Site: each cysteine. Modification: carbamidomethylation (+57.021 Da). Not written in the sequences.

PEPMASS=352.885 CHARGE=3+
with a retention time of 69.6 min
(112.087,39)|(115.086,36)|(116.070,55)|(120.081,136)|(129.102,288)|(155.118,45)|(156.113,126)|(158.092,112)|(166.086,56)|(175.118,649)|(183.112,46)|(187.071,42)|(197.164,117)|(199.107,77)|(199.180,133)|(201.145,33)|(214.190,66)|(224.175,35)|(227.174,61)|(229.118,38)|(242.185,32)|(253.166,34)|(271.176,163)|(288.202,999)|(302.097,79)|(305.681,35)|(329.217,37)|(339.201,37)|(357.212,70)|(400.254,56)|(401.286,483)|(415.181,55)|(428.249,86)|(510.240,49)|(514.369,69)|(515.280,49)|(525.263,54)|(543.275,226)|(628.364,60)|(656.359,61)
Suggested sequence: KIDADLILR (0.99)
Formula: C47H85N13O14 | Share of listed intensity explained: 78% | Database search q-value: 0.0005 | Precursor neutral mass: 1055.633 Da
Assignments: 112.087 immonium R-17; 158.092 y(1)-17; 175.118 y(1); 187.071 internal-DA; 199.180 internal-LI-28; 201.145 y(3)^2+; 214.190 a(2); 224.175 b(2)-18; 227.174 internal-LI; 229.118 internal-ID; 242.185 b(2); 271.176 y(2)-17; 288.202 y(2); 302.097 internal-DAD; 329.217 a(3); 339.201 b(3)-18; 357.212 b(3); 400.254 a(4); 401.286 y(3); 415.181 internal-IDAD; 428.249 b(4); 514.369 y(4); 515.280 a(5); 525.263 b(5)-18; 543.275 b(5); 628.364 a(6); 656.359 b(6)

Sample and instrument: The proteins were cleaved with trypsin. MS2 spectra: HCD, acquired on Q Exactive.